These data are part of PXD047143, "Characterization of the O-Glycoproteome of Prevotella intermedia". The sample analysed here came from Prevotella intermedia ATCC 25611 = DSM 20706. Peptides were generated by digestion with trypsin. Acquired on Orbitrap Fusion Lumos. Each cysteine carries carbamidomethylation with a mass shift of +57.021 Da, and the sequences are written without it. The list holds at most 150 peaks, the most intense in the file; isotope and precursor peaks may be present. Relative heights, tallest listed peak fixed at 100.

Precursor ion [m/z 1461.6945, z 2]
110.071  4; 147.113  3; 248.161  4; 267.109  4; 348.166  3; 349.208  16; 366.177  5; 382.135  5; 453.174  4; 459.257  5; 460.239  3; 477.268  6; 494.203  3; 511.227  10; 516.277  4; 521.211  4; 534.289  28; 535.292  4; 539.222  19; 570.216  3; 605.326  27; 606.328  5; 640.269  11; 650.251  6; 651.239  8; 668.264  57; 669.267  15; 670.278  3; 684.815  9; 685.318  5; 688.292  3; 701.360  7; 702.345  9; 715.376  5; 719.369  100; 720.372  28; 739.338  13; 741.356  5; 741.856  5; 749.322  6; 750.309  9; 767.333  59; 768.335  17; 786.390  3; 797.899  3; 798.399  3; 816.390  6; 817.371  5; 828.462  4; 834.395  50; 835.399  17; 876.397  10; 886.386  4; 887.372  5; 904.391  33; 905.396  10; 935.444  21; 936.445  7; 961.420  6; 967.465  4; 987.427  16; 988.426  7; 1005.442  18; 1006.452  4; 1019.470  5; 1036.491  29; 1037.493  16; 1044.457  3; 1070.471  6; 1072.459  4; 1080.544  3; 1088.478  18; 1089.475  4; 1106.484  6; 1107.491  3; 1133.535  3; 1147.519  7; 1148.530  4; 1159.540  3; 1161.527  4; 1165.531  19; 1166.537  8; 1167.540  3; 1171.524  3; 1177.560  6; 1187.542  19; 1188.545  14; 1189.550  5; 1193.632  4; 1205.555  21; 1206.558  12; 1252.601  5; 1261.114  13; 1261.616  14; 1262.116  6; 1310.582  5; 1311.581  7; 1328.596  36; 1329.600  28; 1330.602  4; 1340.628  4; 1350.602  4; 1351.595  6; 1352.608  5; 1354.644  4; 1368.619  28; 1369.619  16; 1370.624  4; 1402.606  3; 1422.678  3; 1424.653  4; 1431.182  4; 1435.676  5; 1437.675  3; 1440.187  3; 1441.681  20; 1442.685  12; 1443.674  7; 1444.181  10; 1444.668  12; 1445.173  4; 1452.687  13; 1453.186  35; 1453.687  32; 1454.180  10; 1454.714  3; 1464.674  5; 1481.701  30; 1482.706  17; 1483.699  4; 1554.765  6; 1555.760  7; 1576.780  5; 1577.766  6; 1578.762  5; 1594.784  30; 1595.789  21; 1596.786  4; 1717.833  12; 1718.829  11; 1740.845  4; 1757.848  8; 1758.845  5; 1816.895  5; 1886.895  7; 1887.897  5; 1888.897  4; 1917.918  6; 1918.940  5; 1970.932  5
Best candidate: NTADHEVHTTVYLIYETTN[+0.9840]NAGQTTK (prob. 0.99)
Molecular formula: C125H192N34O47
Error: +2.2 ppm
Matched intensity: 90%
Bonds covered: 22 of 25
Measured neutral mass: 2921.374 Da
Order not shown by the fragments: N1-D4
Interpreted peaks:
* 110.071 = immonium H
* 147.113 = y1
* 248.161 = y2
* 267.109 = HE internal
* 348.166 = HEV-H2O internal
* 349.208 = y3
* 366.177 = HEV internal
* 382.135 = DHE internal
* 453.174 = ADHE internal
* 459.257 = y4-H2O
* 460.239 = y4-NH3
* 477.268 = y4
* 511.227 = a5
* 516.277 = y5-H2O
* 521.211 = b5-H2O
* 534.289 = y5
* 535.292 = y5 isotope
* 539.222 = b5
* 605.326 = y6
* 606.328 = y6 isotope
* 640.269 = a6
* 650.251 = b6-H2O
* 651.239 = b6-NH3
* 668.264 = b6
* 669.267 = b6 isotope
* 701.360 = y7-H2O
* 702.345 = y7-NH3
* 719.369 = y7
* 720.372 = y7 isotope
* 739.338 = a7
* 741.356 = b13++
* 741.856 = b13++ isotope
* 749.322 = b7-H2O
* 750.309 = b7-NH3
* 767.333 = b7
* 768.335 = b7 isotope
* 797.899 = b14++
* 798.399 = b14++ isotope
* 816.390 = y8-H2O
* 817.371 = y8-NH3
* 834.395 = y8
* 835.399 = y8 isotope
* 876.397 = a8
* 886.386 = b8-H2O
* 887.372 = b8-NH3
* 904.391 = b8
* 905.396 = b8 isotope
* 935.444 = y9
* 936.445 = y9 isotope
* 987.427 = b9-H2O
* 988.426 = b9-H2O isotope
* 1005.442 = b9
* 1006.452 = b9 isotope
* 1019.470 = y10-NH3
* 1036.491 = y10
* 1037.493 = y10 isotope
* 1088.478 = b10-H2O
* 1089.475 = b10-H2O isotope
* 1106.484 = b10
* 1107.491 = b10 isotope
* 1147.519 = y11-H2O
* 1148.530 = y11-H2O isotope
* 1159.540 = b20++
* 1165.531 = y11
* 1166.537 = y11 isotope
* 1167.540 = y11 2nd isotope
* 1177.560 = a11
* 1187.542 = b11-H2O
* 1188.545 = b11-H2O isotope
* 1189.550 = b11-H2O 2nd isotope
* 1205.555 = b11
* 1206.558 = b11 isotope
* 1252.601 = y22-NH3++
* 1261.114 = y22++
* 1261.616 = y22++ isotope
* 1262.116 = y22++ 2nd isotope
* 1310.582 = y12-H2O
* 1311.581 = y12-NH3
* 1328.596 = y12
* 1329.600 = y12 isotope
* 1330.602 = y12 2nd isotope
* 1340.628 = a12
* 1350.602 = b12-H2O
* 1351.595 = b12-NH3
* 1352.608 = b12-NH3 isotope
* 1368.619 = b12
* 1369.619 = b12 isotope
* 1370.624 = b12 2nd isotope
* 1424.653 = y13-NH3
* 1441.681 = y13
* 1442.685 = y13 isotope
* 1452.687 = precursor-H2O++
* 1453.186 = precursor-NH3++
* 1453.687 = precursor-NH3++ isotope
* 1454.180 = precursor-NH3++ 2nd isotope
* 1464.674 = b13-NH3
* 1481.701 = b13
* 1482.706 = b13 isotope
* 1483.699 = b13 2nd isotope
* 1554.765 = y14
* 1555.760 = y14 isotope
* 1576.780 = b14-H2O
* 1577.766 = b14-NH3
* 1578.762 = b14-NH3 isotope
* 1594.784 = b14
* 1595.789 = b14 isotope
* 1596.786 = b14 2nd isotope
* 1717.833 = y15
* 1718.829 = y15 isotope
* 1757.848 = b15
* 1758.845 = b15 isotope
* 1816.895 = y16
* 1886.895 = b16
* 1887.897 = b16 isotope
* 1888.897 = b16 2nd isotope